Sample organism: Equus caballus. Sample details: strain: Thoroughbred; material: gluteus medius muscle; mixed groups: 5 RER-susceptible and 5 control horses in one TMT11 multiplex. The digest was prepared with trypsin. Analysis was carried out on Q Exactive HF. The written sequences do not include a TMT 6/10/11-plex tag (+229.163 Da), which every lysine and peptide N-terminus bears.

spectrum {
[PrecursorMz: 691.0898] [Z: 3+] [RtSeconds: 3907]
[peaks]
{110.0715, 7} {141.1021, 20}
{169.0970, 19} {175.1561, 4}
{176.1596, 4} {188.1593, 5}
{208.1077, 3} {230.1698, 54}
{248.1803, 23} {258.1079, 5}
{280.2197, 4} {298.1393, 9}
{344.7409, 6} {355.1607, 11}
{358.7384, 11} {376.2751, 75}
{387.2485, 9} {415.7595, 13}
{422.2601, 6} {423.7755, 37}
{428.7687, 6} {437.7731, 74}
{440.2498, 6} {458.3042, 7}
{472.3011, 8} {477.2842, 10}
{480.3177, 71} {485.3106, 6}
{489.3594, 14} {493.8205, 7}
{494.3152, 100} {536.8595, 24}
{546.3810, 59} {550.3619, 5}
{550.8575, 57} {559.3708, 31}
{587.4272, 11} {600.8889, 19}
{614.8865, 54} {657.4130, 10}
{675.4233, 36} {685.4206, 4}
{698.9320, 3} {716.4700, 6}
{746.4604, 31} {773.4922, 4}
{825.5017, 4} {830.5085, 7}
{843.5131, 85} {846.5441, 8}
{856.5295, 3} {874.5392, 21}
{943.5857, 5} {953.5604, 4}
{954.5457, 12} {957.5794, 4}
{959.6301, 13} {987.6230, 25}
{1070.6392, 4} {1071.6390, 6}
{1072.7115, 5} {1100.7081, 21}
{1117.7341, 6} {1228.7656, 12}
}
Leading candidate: KEGTLLQPAEGIK (confidence 0.99)
Elemental formula: C85[13C]12H166N19[15N]3O26 | Calculated monoisotopic mass: 2070.2657 Da | Error: -8.8 ppm | From protein: Titin (TTN, A0A5F5PKC5) | Protein positions: 20221-20233 | Neutral mass: 2070.248 Da
Peak labels: 376.28 -> y1, 489.36 -> y2, 546.38 -> y3, 675.42 -> y4, 746.46 -> y5, 843.51 -> y6, 422.26 -> y6 2+, 587.43 -> b1, 716.47 -> b2, 358.74 -> b2 2+, 773.49 -> b3, 387.25 -> b3 2+, 874.54 -> b4, 437.77 -> b4 2+, 987.62 -> b5, 494.32 -> b5 2+, 1100.71 -> b6, 550.86 -> b6 2+, 1228.77 -> b7, 614.89 -> b7 2+, 698.93 -> b9 2+, 657.41 -> y4-H2O, 825.50 -> y6-H2O, 953.56 -> y7-H2O, 954.55 -> y7-NH3, 477.28 -> y7-H2O 2+, 856.53 -> b4-H2O, 428.77 -> b4-H2O 2+, 485.31 -> b5-H2O 2+, 846.54 -> a4, 959.63 -> a5, 1072.71 -> a6, 685.42 -> precursor-NH3 3+, 141.10 -> internal PA-CO, 169.10 -> internal PA, 258.11 -> internal AEG, 298.14 -> internal PAE, 355.16 -> internal PAEG, 230.17 -> whole tag